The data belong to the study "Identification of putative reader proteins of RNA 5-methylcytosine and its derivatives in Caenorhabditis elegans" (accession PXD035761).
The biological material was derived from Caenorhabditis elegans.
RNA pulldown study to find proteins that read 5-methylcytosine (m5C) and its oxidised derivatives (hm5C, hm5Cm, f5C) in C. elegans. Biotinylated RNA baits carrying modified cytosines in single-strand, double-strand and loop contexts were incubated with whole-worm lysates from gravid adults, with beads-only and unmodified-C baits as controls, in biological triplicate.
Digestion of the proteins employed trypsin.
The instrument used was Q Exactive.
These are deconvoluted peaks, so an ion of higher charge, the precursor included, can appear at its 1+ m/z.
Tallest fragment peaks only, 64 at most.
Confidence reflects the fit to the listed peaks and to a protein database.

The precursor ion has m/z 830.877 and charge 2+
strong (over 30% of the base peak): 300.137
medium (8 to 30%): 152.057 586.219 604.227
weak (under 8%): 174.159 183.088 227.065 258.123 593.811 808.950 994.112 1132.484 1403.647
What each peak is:
| m/z | ion |
|---|---|
| 1132.484 | y9 |
| 1403.647 | y12 |
| 258.123 | b2 |
Match: AWTGLEESYDAYQK (tentative)